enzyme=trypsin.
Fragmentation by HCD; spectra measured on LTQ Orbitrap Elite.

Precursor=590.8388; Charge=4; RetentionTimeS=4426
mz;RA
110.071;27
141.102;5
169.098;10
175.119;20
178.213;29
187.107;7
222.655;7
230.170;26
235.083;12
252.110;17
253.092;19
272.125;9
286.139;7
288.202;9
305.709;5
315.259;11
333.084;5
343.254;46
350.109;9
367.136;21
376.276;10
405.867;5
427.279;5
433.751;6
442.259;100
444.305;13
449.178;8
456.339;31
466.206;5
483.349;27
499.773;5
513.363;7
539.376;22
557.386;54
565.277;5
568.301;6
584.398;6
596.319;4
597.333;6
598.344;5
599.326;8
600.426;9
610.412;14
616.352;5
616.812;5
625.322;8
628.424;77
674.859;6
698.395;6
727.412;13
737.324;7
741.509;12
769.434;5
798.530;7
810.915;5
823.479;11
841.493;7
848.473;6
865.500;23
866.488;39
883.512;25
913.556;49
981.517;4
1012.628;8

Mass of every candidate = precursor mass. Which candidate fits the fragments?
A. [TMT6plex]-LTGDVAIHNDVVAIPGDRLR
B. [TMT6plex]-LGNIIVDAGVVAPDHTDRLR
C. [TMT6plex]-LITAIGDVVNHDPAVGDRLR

Select C ([TMT6plex]-LITAIGDVVNHDPAVGDRLR). In terms of matched b and y ions, the counts are 6 for A, 7 for B and 19 for C.

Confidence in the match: very high
Fragment matches: {"175.119": "y1", "288.202": "y2", "444.305": "y3", "222.655": "y3++", "616.352": "y5", "883.512": "y8", "442.259": "y8++", "499.773": "y9++", "568.301": "y10++", "625.322": "y11++", "674.859": "y12++", "343.254": "b1", "456.339": "b2", "557.386": "b3", "628.424": "b4", "741.509": "b5", "798.530": "b6", "913.556": "b7", "1012.628": "b8", "427.279": "y3-NH3", "598.344": "y5-H2O", "599.326": "y5-NH3", "698.395": "y6-NH3", "769.434": "y7-NH3", "865.500": "y8-H2O", "866.488": "y8-NH3", "433.751": "y8-NH3++", "981.517": "y9-NH3", "616.812": "y11-NH3++", "539.376": "b3-H2O", "610.412": "b4-H2O", "315.259": "a1", "600.426": "a4", "141.102": "internal PA-CO", "169.098": "internal PA", "252.110": "internal NH", "253.092": "internal HD", "272.125": "internal GDV", "286.139": "internal IGD", "367.136": "internal NHD", "466.206": "internal VNHD", "596.319": "internal PAVGDR", "110.071": "imm(H)", "230.170": "tag ion"}